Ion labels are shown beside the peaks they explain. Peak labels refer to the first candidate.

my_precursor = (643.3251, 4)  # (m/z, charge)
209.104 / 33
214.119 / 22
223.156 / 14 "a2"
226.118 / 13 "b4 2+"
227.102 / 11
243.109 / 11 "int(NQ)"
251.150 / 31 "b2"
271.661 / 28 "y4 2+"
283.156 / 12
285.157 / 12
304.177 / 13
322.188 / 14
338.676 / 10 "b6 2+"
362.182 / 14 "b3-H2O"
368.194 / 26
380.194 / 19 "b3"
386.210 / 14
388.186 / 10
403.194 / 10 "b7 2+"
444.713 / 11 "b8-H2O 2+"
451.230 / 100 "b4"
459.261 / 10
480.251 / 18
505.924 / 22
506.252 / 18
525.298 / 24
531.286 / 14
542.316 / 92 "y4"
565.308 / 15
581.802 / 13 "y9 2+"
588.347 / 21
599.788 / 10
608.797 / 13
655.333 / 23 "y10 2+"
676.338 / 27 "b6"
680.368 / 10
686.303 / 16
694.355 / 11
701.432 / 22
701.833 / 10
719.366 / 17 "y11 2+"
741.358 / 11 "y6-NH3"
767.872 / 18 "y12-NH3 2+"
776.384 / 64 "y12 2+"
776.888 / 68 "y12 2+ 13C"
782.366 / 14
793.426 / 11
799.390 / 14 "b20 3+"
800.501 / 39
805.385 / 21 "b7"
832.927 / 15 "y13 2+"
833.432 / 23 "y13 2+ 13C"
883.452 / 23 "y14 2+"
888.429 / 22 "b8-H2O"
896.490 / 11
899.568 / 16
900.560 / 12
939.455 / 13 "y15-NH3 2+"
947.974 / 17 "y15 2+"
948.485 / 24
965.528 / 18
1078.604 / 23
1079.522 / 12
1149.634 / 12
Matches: {"HLEAPQETINQFQYITDPNRR": 0.99}
PTMs: none
Formula: C112H172N34O36
Calculated monoisotopic mass: 2569.2673 Da
Mass error: +1.5 ppm
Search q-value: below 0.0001
From protein: Arylsulfatase B-like (LOC103517846, A0A1S3DG86)
Species: Diaphorina citri
Precursor neutral mass: 2569.271 Da
Stretches of unproven order: H1-L2, P5-Q6, Q13-D17, P18-R20

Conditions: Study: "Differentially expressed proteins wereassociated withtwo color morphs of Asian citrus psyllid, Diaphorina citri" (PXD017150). Origin (species): Diaphorina citri. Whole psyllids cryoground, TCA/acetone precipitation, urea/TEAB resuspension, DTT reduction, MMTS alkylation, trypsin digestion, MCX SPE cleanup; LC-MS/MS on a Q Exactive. For digestion, trypsin was used. The instrument was Q Exactive.